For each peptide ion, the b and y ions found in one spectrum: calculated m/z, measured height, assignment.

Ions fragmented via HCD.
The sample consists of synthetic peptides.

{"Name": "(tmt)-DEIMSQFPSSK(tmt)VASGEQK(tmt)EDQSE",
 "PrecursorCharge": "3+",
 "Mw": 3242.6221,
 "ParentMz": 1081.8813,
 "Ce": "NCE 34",
 "data": [[235.092,2,"y2"],[345.197,35,"b1"],[474.240,48,"b2"],[587.324,36,"b3"],[718.364,25,"b4"],[805.396,17,"b5"],[854.953,15,"b11++"],[904.487,13,"b12++"],[933.455,29,"b6"],[940.005,8,"b13++"],[947.002,3,"y13++"],[964.478,7,"y6"],[983.521,4,"b14++"],[990.518,3,"y14++"],[1012.032,2,"b15++"],[1076.553,19,"b16++"],[1080.523,22,"b7"],[1082.560,100,"y16++"],[1092.537,5,"y7"],[1140.583,3,"b17++"],[1156.094,6,"y17++"],[1220.124,2,"y18++"],[1263.640,5,"y19++"],[1264.608,3,"b9"],[1278.601,7,"y9"],[1329.160,3,"y20++"],[1365.633,7,"y10"],[1436.670,9,"y11"],[1450.223,2,"y22++"],[1535.739,9,"y12"]]}

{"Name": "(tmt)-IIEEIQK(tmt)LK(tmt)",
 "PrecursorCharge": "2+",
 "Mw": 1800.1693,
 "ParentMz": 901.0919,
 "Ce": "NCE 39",
 "data": [[343.254,100,"b1"],[376.276,55,"y1"],[456.338,55,"b2"],[487.842,6,"y4++"],[489.360,29,"y2"],[544.384,6,"y5++"],[585.381,32,"b3"],[608.905,10,"y6++"],[656.916,16,"b7++"],[673.426,6,"y7++"],[713.458,16,"b8++"],[714.424,45,"b4"],[729.968,16,"y8++"],[827.508,19,"b5"],[846.618,23,"y3"],[955.566,16,"b6"],[974.676,19,"y4"],[1087.760,16,"y5"],[1216.803,13,"y6"],[1312.824,10,"b7"],[1345.846,13,"y7"],[1425.908,6,"b8"],[1458.930,16,"y8"]]}

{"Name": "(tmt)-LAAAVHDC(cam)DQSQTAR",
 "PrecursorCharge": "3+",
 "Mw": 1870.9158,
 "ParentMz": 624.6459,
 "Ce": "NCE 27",
 "data": [[175.119,12,"y1"],[396.750,62,"b6++"],[454.264,62,"b7++"],[534.279,12,"b8++"],[556.366,50,"b4"],[562.294,12,"y5"],[591.792,62,"b9++"],[609.252,100,"y10++"],[655.434,100,"b5"],[655.822,25,"b10++"],[690.353,25,"y6"],[805.380,25,"y7"],[965.411,25,"y8"],[1080.438,50,"y9"]]}

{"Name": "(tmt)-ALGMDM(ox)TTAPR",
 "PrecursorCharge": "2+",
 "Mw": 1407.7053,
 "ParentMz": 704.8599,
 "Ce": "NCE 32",
 "data": [[175.119,18,"y1"],[272.172,18,"y2"],[301.207,73,"b1"],[343.209,18,"y3"],[414.291,36,"b2"],[444.257,27,"y4"],[471.313,18,"b3"],[545.304,9,"y5"],[602.353,18,"b4"],[692.340,27,"y6"],[717.380,100,"b5"],[995.428,18,"y9"],[1108.513,9,"y10"],[1137.548,9,"b9"]]}

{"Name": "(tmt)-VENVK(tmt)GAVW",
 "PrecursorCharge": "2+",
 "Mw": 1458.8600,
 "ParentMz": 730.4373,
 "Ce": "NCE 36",
 "data": [[205.097,7,"y1"],[329.239,18,"b1"],[444.779,3,"y6++"],[458.281,26,"b2"],[514.829,19,"b5++"],[543.340,25,"b6++"],[572.324,28,"b3"],[578.858,100,"b7++"],[628.392,65,"b8++"],[671.393,23,"b4"],[789.482,19,"y5"],[888.550,7,"y6"],[1002.593,23,"y7"],[1131.636,23,"y8"],[1156.709,3,"b7"]]}

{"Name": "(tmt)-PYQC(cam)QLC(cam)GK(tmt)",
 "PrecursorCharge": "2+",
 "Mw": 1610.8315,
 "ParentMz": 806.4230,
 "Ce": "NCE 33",
 "data": [[376.276,50,"y1"],[433.297,77,"y2"],[490.286,56,"b2"],[593.328,100,"y3"],[618.345,77,"b3"],[706.412,68,"y4"],[778.376,41,"b4"],[834.471,47,"y5"],[906.434,47,"b5"],[994.501,76,"y6"],[1019.518,51,"b6"],[1122.560,42,"y7"],[1285.623,27,"y8"]]}

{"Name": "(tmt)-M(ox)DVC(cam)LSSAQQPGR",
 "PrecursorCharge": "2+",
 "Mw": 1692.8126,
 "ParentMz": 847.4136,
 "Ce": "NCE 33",
 "data": [[175.119,42,"y1"],[232.140,6,"y2"],[329.193,100,"y3"],[377.206,32,"b1"],[457.252,21,"y4"],[492.233,65,"b2"],[585.310,13,"y5"],[591.301,31,"b3"],[656.347,26,"y6"],[743.379,34,"y7"],[751.332,27,"b4"],[830.411,65,"y8"],[864.416,18,"b5"],[943.496,35,"y9"],[951.448,13,"b6"],[1103.526,64,"y10"],[1109.517,10,"b8"],[1202.595,91,"y11"],[1237.575,11,"b9"],[1317.622,43,"y12"],[1365.634,15,"b10"]]}

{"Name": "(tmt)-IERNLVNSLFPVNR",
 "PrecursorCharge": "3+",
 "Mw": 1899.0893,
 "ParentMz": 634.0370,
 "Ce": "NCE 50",
 "data": [[175.119,100,"y1"],[243.145,5,"y4++"],[289.162,18,"y2"],[314.703,40,"b3++"],[343.254,49,"b1"],[371.724,33,"b4++"],[388.230,16,"y3"],[428.266,21,"b5++"],[472.297,51,"b2"],[477.800,21,"b6++"],[485.283,67,"y4"],[534.822,58,"b7++"],[578.338,46,"b8++"],[628.398,7,"b3"],[632.352,27,"y5"],[634.880,7,"b9++"],[742.441,7,"b4"],[745.436,10,"y6"],[832.468,12,"y7"],[855.525,6,"b5"],[946.510,15,"y8"],[954.593,7,"b6"],[1045.579,10,"y9"],[1068.636,10,"b7"],[1155.668,7,"b8"],[1158.663,4,"y10"],[1268.752,2,"b9"],[1272.706,4,"y11"]]}

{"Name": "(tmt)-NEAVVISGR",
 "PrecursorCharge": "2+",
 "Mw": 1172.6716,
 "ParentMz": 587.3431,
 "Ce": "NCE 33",
 "data": [[175.119,70,"y1"],[232.140,14,"y2"],[319.172,22,"y3"],[344.213,45,"b1"],[432.257,16,"y4"],[473.256,62,"b2"],[531.325,25,"y5"],[544.293,46,"b3"],[630.393,19,"y6"],[643.361,96,"b4"],[701.430,46,"y7"],[742.430,100,"b5"],[830.473,20,"y8"],[855.514,33,"b6"],[942.546,11,"b7"],[999.567,12,"b8"]]}

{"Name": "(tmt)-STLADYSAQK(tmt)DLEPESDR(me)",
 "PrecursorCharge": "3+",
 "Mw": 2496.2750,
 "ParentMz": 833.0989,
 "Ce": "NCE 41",
 "data": [[189.135,100,"y1"],[317.202,20,"b1"],[391.194,28,"y3"],[418.250,37,"b2"],[531.334,26,"b3"],[602.371,24,"b4"],[617.289,72,"y5"],[717.398,79,"b5"],[730.383,7,"y10++"],[746.332,7,"y6"],[765.902,8,"y11++"],[819.941,32,"b11++"],[859.416,43,"y7"],[876.483,8,"b12++"],[880.461,17,"b6"],[890.949,16,"y13++"],[941.004,9,"b13++"],[967.493,12,"b7"],[974.443,10,"y8"],[1038.531,6,"b8"],[1166.589,9,"b9"]]}